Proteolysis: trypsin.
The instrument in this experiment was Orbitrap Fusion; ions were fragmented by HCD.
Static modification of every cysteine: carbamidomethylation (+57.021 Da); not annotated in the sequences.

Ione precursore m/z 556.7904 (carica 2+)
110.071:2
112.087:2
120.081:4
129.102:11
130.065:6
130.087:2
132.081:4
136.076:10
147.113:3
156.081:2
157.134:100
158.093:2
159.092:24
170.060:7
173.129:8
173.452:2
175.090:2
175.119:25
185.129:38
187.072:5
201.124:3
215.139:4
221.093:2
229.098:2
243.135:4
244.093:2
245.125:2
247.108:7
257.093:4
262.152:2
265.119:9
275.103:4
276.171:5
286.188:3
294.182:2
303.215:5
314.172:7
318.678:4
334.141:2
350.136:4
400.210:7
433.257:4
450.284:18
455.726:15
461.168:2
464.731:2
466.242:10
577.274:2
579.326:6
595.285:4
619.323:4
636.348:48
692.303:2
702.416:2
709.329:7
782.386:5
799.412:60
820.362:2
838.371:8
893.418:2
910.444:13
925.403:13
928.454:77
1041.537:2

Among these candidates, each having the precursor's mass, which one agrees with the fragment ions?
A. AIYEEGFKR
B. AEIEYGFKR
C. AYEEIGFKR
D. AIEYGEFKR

D, that is, AIEYGEFKR.

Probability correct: 0.99
Fragment annotation: 175.119 = y1 | 303.215 = y2 | 450.284 = y3 | 579.326 = y4 | 636.348 = y5 | 318.678 = y5^2+ | 799.412 = y6 | 400.210 = y6^2+ | 928.454 = y7 | 464.731 = y7^2+ | 1041.537 = y8 | 185.129 = b2 | 314.172 = b3 | 158.093 = y1-17 | 286.188 = y2-17 | 433.257 = y3-17 | 619.323 = y5-17 | 782.386 = y6-17 | 910.444 = y7-18 | 455.726 = y7-18^2+ | 157.134 = a2 | 187.072 = int(GE) | 215.139 = int(IE-28) | 221.093 = int(YG) | 243.135 = int(IE) | 276.171 = int(FK) | 334.141 = int(GEF) | 350.136 = int(EYG) | 112.087 = imm. R-17 | 120.081 = imm. F | 136.076 = imm. Y